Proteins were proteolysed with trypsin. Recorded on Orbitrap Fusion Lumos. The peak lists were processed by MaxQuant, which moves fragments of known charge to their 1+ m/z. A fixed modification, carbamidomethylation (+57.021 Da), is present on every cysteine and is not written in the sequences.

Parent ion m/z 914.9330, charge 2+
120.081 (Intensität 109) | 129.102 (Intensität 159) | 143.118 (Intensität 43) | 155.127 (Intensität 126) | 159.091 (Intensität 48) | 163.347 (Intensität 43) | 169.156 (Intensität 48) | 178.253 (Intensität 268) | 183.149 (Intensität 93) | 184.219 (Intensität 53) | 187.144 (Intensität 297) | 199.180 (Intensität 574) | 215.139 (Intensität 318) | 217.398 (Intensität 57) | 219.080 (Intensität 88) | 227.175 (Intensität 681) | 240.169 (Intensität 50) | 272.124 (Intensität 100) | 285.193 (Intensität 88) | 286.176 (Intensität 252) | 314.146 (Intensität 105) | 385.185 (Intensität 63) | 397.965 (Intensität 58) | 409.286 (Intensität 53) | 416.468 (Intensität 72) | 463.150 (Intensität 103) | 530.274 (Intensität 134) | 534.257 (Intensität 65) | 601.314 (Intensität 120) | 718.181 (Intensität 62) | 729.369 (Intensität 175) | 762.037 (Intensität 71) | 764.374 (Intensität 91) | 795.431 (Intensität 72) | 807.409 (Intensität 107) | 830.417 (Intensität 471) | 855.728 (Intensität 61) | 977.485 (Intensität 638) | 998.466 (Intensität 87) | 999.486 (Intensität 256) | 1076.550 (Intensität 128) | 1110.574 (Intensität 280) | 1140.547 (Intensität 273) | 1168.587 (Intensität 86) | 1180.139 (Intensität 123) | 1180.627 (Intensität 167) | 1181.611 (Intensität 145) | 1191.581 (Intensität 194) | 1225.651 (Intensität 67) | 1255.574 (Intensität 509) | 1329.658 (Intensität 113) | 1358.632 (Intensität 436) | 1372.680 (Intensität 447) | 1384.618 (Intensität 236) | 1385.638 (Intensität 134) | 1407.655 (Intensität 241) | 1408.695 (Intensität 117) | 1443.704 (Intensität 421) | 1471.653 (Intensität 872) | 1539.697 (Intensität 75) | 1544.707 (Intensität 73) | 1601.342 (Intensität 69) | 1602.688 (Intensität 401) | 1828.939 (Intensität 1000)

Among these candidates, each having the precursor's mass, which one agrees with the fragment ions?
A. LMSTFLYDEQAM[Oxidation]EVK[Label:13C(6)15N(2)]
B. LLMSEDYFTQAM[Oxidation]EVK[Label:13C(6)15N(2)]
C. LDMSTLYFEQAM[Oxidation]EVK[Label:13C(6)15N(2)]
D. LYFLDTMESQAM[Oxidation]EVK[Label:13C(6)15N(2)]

Best fit: B
Matched fragment ions of the b and y series: 4 for A, 12 for B, 4 for C and 4 for D.

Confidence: 99%
Assigned peaks:
mz,ion
120.081,F immonium
155.127,y(1)
199.180,a(2)
219.080,MS internal
227.175,b(2)
463.150,MSED internal
530.274,y(4)
601.314,y(5)
729.369,y(6)
830.417,y(7)
977.485,y(8)
1076.550,y(9)-CH4SO
1140.547,y(9)
1191.581,y(10)-CH4SO
1255.574,y(10)
1384.618,y(11)
1407.655,y(12)-CH4SO
1471.653,y(12)
1602.688,y(13)